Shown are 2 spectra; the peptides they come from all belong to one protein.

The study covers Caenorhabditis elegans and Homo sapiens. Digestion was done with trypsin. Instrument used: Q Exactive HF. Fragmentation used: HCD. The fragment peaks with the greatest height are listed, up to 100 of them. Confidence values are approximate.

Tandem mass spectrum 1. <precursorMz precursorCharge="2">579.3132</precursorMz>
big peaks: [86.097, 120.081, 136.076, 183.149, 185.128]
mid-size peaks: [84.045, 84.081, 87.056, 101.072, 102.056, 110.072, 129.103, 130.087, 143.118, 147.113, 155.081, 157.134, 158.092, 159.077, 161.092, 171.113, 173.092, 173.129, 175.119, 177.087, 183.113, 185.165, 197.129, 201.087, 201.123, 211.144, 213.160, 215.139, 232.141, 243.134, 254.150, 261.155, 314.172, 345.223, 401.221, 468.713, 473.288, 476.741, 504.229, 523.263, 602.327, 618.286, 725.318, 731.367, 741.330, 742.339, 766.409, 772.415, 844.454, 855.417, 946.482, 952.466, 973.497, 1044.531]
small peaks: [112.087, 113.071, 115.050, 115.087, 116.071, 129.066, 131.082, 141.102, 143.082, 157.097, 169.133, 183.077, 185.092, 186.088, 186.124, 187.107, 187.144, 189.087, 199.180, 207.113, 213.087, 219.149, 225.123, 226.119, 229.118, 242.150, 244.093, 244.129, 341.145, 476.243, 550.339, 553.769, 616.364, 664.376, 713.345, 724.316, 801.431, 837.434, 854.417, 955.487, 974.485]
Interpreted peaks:
175.119  y1 +R
232.141  y2 +G
345.223  y3 +L
473.288  y4 +Q
602.327  y5 +E
731.367  y6 +E
844.454  y7 +L
973.497  y8 +E
1044.531  y9 +A
185.128  b2 +IA
314.172  b3 +E
158.092  y1-NH3
955.487  y8-H2O
157.134  a2
84.045  immonium E-H2O
86.097  immonium L/I
101.072  immonium Q
102.056  immonium E
112.087  immonium R-NH3
Assignment: IAELEEQLGR (99%)

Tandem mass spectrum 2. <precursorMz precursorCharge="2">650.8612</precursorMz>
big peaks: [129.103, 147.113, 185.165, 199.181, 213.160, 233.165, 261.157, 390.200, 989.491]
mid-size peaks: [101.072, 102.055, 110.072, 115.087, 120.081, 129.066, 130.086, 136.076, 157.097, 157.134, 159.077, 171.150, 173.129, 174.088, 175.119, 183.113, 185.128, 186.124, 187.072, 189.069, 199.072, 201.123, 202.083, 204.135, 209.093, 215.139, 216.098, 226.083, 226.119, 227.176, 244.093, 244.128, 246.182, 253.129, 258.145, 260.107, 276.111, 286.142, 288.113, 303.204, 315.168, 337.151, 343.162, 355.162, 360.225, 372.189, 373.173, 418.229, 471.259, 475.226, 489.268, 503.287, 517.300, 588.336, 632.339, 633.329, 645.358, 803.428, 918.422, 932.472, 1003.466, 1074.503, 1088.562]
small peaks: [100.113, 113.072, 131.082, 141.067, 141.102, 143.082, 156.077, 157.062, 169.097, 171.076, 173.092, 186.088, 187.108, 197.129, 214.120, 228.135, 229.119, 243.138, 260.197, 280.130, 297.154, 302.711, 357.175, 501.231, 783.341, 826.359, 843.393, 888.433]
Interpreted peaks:
147.113  y1 +K
246.182  y2 +V
360.225  y3 +N
489.268  y4 +E
588.336  y5 +V
803.428  y7 +SQ
932.472  y8 +E
989.491  y9 +G
1088.562  y10 +V
213.160  b2 +LV
129.103  y1-H2O
130.086  y1-NH3
471.259  y4-H2O
185.165  a2
286.142  VGE internal
297.154  SQV-H2O internal
315.168  SQV internal
343.162  VEN internal
357.175  QVE internal
373.173  VGES internal
101.072  immonium Q
102.055  immonium E
Assignment: LVVGESQVENVK (99%)

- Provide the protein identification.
  HoloCentric chromosome binding Protein (hcp-2, Q22257, Caenorhabditis elegans).

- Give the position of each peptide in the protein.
  LVVGESQVENVK (887-898), IAELEEQLGR (1158-1167).

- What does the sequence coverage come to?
  In residues: 22 of 1295, or 2%.